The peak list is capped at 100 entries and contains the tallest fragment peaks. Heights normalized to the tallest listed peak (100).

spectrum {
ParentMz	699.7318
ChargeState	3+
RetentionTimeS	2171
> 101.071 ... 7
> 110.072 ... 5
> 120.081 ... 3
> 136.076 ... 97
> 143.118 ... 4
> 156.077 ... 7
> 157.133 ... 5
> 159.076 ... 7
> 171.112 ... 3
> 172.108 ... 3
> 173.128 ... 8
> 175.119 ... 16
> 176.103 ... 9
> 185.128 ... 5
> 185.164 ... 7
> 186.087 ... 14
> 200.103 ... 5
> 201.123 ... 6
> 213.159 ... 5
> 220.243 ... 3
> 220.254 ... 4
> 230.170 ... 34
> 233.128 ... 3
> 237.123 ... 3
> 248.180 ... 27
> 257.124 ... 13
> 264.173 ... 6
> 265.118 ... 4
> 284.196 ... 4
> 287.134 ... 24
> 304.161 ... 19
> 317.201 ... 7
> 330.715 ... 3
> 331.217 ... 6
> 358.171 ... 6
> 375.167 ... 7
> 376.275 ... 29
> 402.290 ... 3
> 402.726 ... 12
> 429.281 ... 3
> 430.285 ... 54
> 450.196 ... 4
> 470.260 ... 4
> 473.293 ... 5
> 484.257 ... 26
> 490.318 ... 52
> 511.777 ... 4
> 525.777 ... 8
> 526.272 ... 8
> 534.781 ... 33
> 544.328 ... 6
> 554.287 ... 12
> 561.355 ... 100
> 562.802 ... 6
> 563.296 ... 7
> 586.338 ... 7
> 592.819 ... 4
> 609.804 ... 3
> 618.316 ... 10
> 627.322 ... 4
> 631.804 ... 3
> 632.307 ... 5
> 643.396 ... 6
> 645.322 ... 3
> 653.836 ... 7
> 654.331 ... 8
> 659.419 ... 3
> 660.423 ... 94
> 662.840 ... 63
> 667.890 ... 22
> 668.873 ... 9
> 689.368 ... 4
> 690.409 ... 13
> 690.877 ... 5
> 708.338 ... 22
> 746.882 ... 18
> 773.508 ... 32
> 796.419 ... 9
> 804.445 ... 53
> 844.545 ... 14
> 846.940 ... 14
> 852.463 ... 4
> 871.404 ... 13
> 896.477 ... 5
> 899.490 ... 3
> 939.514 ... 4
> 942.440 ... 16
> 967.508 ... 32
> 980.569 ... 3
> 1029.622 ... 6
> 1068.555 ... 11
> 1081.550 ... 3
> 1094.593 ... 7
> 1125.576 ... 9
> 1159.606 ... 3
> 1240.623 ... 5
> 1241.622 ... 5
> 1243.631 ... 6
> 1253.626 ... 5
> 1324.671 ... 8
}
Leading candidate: (+229.16)-TVPYNYTGQAIVANK(+229.16) (prob. 99%)
Mods: a TMT 6/10/11-plex tag on the N-terminus and a TMT 6/10/11-plex tag on K15 | Chemical formula: C90[13C]8H155N21[15N]2O27 | Cleavages seen: 12 of 14 | Measured neutral mass: 2096.174 Da | Cleavage: one end was not made by the enzyme
Peaks accounted for: 561.355 -> y3, 136.076 -> Y immonium, 660.423 -> y4, 430.285 -> b2, 804.445 -> b5, 490.318 -> y2, 230.170 -> cleaved tag, 773.508 -> y5, 967.508 -> b6, 376.275 -> y1, 287.134 -> internal TGQ, 186.087 -> internal GQ, 844.545 -> y6, 257.124 -> internal GQA, 1068.555 -> b7, 1125.576 -> b8, 1324.671 -> b10, 159.076 -> internal TG, 185.164 -> internal IV-CO, 101.071 -> Q immonium, 375.167 -> internal PYN, 1029.622 -> y8, 358.171 -> internal TGQA, 544.328 -> y3-NH3, 331.217 -> b1, 643.396 -> y4-NH3, 213.159 -> internal IV, 1253.626 -> b9, 200.103 -> internal QA, 185.128 -> internal AI, 157.133 -> internal AI-CO, 473.293 -> y2-NH3, 939.514 -> a6, 265.118 -> internal YT, 143.118 -> internal VA-CO, 284.196 -> internal AIV, 450.196 -> internal YTGQ, 237.123 -> internal YT-CO, 402.290 -> a2, 171.112 -> internal VA, 330.715 -> y4++, 172.108 -> internal QA-CO

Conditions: Origin (species): Oceanidesulfovibrio marinus. The sample: run type: fraction series; strain: CS1; material: cells. The proteins had been digested by trypsin. Acquisition: HCD on Q Exactive Plus.